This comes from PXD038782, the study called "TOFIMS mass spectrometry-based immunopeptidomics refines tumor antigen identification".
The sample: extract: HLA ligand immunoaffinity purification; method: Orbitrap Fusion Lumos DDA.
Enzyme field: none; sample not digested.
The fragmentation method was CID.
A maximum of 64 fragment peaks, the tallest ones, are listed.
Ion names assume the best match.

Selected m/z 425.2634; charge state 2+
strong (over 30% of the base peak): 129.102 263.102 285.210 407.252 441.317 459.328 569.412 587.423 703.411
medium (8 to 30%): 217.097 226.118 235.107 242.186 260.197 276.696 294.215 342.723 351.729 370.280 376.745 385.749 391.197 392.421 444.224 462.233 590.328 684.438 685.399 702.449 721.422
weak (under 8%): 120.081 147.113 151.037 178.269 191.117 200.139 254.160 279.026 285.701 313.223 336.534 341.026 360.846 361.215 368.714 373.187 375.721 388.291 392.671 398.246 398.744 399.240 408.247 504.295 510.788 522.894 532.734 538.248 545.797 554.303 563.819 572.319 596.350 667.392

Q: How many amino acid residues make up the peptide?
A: It contains 7 residues.

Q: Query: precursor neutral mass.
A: Computed: 848.512 Da. Method: (m/z − 1.00728) × 2.

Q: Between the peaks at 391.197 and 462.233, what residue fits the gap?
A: The residue mass of alanine (A) is 71.037, which matches the gap of 71.036.

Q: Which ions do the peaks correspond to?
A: y(1) = 147.11, y(2) = 260.20, y(3) = 388.29, y(4) = 459.33, y(5) = 587.42, y(5)++ = 294.22, y(6) = 702.45, y(6)++ = 351.73, b(2) = 263.10, b(3) = 391.20, b(4) = 462.23, b(5) = 590.33, b(6) = 703.41, y(1)-H2O = 129.10, y(2)-H2O = 242.19, y(3)-H2O = 370.28, y(4)-H2O = 441.32, y(5)-NH3++ = 285.70, y(6)-H2O = 684.44, y(6)-H2O++ = 342.72, b(3)-H2O = 373.19, b(4)-H2O = 444.22, b(5)-H2O = 572.32, b(6)-H2O = 685.40, a(2) = 235.11, internal-KA = 200.14, internal-AKL = 313.22, imm. F = 120.08

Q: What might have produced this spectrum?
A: FDKAKLK
Assignment confidence: 90%